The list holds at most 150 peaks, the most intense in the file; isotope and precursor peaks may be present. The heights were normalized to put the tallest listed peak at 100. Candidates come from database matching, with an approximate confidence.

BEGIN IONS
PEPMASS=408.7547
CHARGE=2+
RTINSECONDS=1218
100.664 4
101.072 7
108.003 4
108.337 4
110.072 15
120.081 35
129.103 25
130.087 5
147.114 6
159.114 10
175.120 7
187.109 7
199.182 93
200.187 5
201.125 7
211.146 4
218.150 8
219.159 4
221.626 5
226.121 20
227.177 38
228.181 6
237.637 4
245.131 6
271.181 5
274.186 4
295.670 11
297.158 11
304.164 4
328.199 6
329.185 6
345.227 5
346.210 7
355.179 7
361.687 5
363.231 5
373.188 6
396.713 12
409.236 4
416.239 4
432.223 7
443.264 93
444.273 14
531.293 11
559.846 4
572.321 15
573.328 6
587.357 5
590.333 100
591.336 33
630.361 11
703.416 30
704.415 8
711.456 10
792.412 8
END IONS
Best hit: LLFPQAK
Reliability: 99%
Mods: none
Monoisotopic mass: 815.4905 Da
Error: +5.3 ppm
Explained intensity: 73%
Backbone bonds with an ion: 6 of 6
Source protein: TIGR02688 protein (DEACI_0025, A0A8S0X1F5)
Organism: Acididesulfobacillus acetoxydans
Residues the ladder does not order: none
Identified fragments: 101.072 imm(Q); 120.081 imm(F); 129.103 y1-H2O; 130.087 y1-NH3; 147.114 y1; 199.182 a2; 200.187 a2 M+1; 201.125 y2-NH3; 218.150 y2; 226.121 internal PQ; 227.177 b2; 228.181 b2 M+1; 245.131 internal FP; 295.670 y5 2+; 297.158 internal PQA; 328.199 y3-H2O; 329.185 y3-NH3; 346.210 y3; 373.188 internal FPQ; 443.264 y4; 590.333 y5; 591.336 y5 M+1; 703.416 y6; 704.415 y6 M+1

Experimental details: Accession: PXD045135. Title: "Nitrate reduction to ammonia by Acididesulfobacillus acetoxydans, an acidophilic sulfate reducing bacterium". Taxon: Acididesulfobacillus acetoxydans. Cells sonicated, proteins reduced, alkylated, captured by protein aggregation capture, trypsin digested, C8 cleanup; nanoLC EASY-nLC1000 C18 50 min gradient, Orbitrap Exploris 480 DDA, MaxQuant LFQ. Conditions of this sample: strain: DSM 29876; material: cells; medium: anoxic basal medium with glycerol and yeast extract; time: mid-exponential phase; treatment: nitrate as electron acceptor (20 mM nitrate). The peptides come from proteins digested with trypsin. Which instrument and fragmentation? Orbitrap Exploris 480 and HCD.